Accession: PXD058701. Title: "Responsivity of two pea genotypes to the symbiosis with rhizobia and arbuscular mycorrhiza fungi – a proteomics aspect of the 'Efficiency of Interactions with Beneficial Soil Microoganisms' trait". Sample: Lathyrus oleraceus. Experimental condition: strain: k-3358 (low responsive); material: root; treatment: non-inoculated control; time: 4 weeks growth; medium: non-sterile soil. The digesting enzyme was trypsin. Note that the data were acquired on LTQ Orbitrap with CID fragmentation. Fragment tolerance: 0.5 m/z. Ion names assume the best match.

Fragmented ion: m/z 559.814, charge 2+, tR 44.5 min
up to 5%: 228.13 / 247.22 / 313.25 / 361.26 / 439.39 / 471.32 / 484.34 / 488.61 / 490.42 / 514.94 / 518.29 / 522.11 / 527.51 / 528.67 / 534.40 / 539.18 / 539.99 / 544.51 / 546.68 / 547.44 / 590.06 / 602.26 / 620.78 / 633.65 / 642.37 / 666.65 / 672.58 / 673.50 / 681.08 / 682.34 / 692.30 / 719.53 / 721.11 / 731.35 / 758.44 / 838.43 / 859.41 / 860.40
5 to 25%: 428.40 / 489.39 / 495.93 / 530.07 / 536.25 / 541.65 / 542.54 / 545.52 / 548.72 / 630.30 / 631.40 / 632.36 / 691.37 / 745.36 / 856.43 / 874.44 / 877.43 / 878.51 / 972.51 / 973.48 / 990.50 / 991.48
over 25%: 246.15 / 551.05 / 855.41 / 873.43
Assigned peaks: 246.15 -> y2 | 361.26 -> y3 | 489.39 -> y4 | 691.37 -> y6 | 877.43 -> y7 | 990.50 -> y8 | 495.93 -> y8(2+) | 630.30 -> b5 | 758.44 -> b6 | 873.43 -> b7 | 972.51 -> b8 | 228.13 -> y2-18 | 471.32 -> y4-18 | 859.41 -> y7-18 | 855.41 -> b7-18 | 551.05 -> prec-18(2+) | 490.42 -> y4+i | 692.30 -> y6+i | 874.44 -> b7+i | 878.51 -> y7+i | 991.48 -> y8+i
Ranking:
1) KIWSDKDVK	0.99
PTMs: none; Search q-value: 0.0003; From protein: aspartate-semialdehyde dehydrogenase (KIW84_070154, A0A9D4VFF3); Position in protein: 263-271